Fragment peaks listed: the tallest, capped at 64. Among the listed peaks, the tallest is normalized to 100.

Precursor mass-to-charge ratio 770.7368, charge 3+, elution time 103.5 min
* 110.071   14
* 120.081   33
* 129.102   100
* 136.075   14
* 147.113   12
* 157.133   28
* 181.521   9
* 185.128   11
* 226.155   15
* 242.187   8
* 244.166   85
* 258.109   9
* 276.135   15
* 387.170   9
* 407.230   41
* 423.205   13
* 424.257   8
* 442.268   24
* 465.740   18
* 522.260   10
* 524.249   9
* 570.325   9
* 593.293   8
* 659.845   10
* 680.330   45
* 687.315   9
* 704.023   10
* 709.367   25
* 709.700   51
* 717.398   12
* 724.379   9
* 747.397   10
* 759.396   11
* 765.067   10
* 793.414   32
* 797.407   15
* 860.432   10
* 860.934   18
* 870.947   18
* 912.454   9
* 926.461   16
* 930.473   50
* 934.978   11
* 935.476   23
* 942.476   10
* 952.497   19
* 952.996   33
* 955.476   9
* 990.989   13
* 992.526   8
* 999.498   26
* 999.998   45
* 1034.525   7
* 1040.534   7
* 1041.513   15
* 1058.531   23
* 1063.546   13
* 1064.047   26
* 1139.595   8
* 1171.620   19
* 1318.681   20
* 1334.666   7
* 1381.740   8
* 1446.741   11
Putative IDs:
1. ALKEQFFQFLQHLSADYPK | confident, 99%
Elemental formula: C110H160N26O29 | Intensity explained: 89% | Cleavages seen: 17 of 18 | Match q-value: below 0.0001 | Stretches of unproven order: A1-L2
What each peak is: y1-18 = 129.102, y2 = 244.166, y17^3+ 13C = 709.700, y8 = 930.473, y16^2+ 13C = 999.998, y6 = 680.330, y3 = 407.230, F immonium = 120.081, b16^2+ 13C = 952.996, y7 = 793.414, a2 = 157.133, y16^2+ = 999.498, y17^2+ 13C = 1064.047, y17^3+ = 709.367, b4 = 442.268, y9 = 1058.531, y15^2+ 13C = 935.476, y11 = 1318.681, b16^2+ = 952.497, y10 = 1171.620, y8^2+ = 465.740, y14^2+ = 870.947, y15-17^2+ = 926.461, y9-17 = 1041.513, y2-18 = 226.155, internal-QF = 276.135, y13^2+ = 797.407, Y immonium = 136.075, H immonium = 110.071, y16-17^2+ = 990.989, y17^2+ = 1063.546, internal-QFF = 423.205, b6 = 717.398, y1 = 147.113, y12 = 1446.741, y15^2+ = 934.978, b2 = 185.128, b12^2+ = 759.396, prec-17^3+ = 765.067, y11^2+ = 659.845, y4 = 522.260, y8-18 = 912.454, internal-EQ = 258.109, b5 = 570.325, y5 = 593.293, b4-18 = 424.257, b9 = 1139.595, b8 = 992.526, internal-LK = 242.187, y9-18 = 1040.534

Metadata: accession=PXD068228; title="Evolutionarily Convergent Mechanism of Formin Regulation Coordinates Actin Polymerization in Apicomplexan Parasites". The sample was prepared from Toxoplasma gondii ME49. Experimental condition: strain: ME49; extract: in-gel tryptic digest. The digest was prepared with trypsin. Analysis was carried out on Orbitrap Eclipse.